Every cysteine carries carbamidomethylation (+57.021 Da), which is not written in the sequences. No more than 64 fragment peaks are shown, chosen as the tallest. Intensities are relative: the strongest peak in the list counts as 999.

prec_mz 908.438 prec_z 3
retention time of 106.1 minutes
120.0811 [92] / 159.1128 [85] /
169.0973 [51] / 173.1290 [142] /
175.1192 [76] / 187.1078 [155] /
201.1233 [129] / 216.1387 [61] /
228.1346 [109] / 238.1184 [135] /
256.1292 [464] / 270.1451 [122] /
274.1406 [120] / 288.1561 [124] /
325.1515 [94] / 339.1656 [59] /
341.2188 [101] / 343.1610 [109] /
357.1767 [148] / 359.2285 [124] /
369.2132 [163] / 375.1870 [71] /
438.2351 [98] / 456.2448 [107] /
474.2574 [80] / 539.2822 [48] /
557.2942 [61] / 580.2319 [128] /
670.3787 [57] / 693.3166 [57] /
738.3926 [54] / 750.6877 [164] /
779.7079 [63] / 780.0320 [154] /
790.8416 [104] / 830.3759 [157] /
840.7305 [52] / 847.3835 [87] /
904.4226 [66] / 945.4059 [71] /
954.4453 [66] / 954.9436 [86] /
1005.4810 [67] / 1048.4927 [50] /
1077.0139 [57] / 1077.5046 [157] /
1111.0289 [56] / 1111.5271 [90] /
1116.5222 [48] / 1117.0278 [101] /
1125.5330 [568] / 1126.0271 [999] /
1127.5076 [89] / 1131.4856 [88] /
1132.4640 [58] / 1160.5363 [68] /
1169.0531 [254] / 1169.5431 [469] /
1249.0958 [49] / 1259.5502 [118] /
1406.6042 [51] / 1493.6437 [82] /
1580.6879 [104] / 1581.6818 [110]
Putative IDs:
  VSSISPGSTTLLSSFGAWDHICNMR 99%
Modifications: only the fixed ones
Monoisotopic mass: 2722.2843 Da
Share of listed intensity explained: 68%
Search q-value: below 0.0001
Organism: Mus musculus
Peak annotations: 1126.0271 y20^2+ M+1, 1125.5330 y20^2+, 256.1292 b3-18, 1169.0531 y21^2+, 369.2132 b4-18, 830.3759 y6, 187.1078 b2, 173.1290 int(SI-28), 201.1233 int(SI), 580.2319 y4, 288.1561 int(SSI), 270.1451 int(SSI-18), 274.1406 b3, 1259.5502 y10, 1581.6818 y13 M+1, 343.1610 int(PGST), 456.2448 b5-18, 1580.6879 y13, 790.8416 y13^2+, 1117.0278 y20-17^2+, 120.0811 immonium F, 1131.4856 y8, 847.3835 y14^2+, 954.9436 y16^2+ M+1, 159.1128 a2, 1493.6437 y12, 474.2574 b5, 175.1192 y1, 375.1870 int(SSIS), 945.4059 y7, 1160.5363 y21-17^2+, 954.4453 y16^2+, 557.2942 int(PGSTTL), 693.3166 y5, 1077.0139 y19^2+, 1406.6042 y11, 169.0973 b2-18, 1048.4927 y18^2+, 1116.5222 y20-18^2+

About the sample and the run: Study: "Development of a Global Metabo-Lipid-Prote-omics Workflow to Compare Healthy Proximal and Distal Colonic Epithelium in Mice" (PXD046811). The sample was prepared from Mus musculus. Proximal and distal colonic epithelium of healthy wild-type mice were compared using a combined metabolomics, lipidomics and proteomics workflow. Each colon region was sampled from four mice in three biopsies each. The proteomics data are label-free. The sample: genotype: wild type; health: healthy. The protein sample was treated with trypsin for digestion. Fragmentation was carried out by HCD, with Q Exactive HF-X as the instrument.